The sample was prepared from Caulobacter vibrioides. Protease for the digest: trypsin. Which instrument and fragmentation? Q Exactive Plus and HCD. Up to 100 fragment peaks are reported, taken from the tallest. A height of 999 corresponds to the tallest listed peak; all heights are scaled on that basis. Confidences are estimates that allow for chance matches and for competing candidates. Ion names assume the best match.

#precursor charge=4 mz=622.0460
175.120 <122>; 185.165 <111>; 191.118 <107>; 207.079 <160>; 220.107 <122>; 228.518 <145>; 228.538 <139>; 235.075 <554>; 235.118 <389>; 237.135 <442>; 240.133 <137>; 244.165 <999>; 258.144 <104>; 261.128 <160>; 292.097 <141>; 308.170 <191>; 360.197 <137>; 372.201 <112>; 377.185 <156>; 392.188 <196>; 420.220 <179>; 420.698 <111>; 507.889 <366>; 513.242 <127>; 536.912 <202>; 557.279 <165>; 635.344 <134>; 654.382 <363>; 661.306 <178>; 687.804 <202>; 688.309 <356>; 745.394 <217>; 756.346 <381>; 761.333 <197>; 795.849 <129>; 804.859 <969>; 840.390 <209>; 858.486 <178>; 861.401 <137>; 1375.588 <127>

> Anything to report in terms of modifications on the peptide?
Yes. What should be reported: oxidation on M1 and oxidation on M6.

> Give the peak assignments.
175.120: y1 +R; 420.220: y4 +SSA; 557.279: y5 +H; 392.188: y7++ +PE; 840.390: y8 +G; 420.698: y8++; 513.242: y10++ +GQ; 687.804: y13++ +GYE; 756.346: y14++ +H; 804.859: y15++ +P; 536.912: y15+++; 861.401: y16++ +L; 661.306: y18+++ +M(ox)L; 235.075: b2 +M(ox)S; 292.097: b3 +G; 795.849: y15-H2O++; 207.079: a2; 235.118: internal-PH; 240.133: internal-SGL-H2O; 258.144: internal-SGL; 261.128: internal-M(ox)L; 360.197: internal-LVM(ox)

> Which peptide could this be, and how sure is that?
M(ox)SGLVM(ox)LLPHGYEGQGPEHSSAR (confidence 99%)

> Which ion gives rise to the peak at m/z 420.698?
m/z 420.698 = y8++; the last 8 residues (GPEHSSAR), charge 2+.

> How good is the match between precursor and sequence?
Computed m/z 622.0454, giving +0.9 ppm error.

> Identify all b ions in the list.
b2 and b3.